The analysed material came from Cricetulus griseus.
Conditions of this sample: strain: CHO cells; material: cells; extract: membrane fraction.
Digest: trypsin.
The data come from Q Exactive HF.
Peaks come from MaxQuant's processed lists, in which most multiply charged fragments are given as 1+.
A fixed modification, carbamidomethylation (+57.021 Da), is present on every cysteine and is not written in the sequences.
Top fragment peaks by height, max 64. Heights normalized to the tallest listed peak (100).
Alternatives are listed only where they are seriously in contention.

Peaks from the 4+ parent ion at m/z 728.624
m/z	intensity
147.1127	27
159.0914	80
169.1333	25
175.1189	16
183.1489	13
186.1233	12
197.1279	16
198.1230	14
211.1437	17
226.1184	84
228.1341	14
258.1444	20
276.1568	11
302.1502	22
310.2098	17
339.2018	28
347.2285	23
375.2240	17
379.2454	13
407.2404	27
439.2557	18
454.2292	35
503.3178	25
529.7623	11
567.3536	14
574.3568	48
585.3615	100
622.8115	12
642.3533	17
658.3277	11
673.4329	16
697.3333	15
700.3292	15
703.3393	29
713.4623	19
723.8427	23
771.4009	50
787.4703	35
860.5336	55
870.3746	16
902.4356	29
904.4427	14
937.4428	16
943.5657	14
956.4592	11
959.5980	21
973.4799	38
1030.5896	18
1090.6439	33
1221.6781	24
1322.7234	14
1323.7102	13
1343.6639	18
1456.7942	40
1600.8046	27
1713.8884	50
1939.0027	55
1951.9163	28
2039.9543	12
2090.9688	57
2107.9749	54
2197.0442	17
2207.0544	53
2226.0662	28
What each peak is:
- 147.11: y(1)
- 276.16: y(2)
- 375.22: y(3)
- 585.36: y(5)
- 713.46: y(6)
- 860.53: y(7)
- 959.60: y(8)
- 1090.64: y(9)
- 1221.68: y(10)
- 1322.72: y(11)
- 1600.80: y(13)
- 1713.89: y(14)
- 1939.00: y(16)
- 642.35: b(7)
- 771.40: b(8)
- 902.44: b(9)
- 973.48: b(10)
- 258.14: y(2)-18
- 567.35: y(5)-18
- 339.20: b(4)-17
- 956.46: b(10)-17
- 439.26: PIVE internal
- 454.23: PQID internal
ID: LKGGTNAEMAPQIDYTMMVFKPIVEK (very strong)
Modified residues: none
Share of listed intensity explained: 41%
Cleavages seen: 16 of 25
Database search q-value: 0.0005
Measured neutral mass: 2910.467 Da
Residues the ladder does not order: L1-A7, P11-Q12, D14-Y15, P22-I23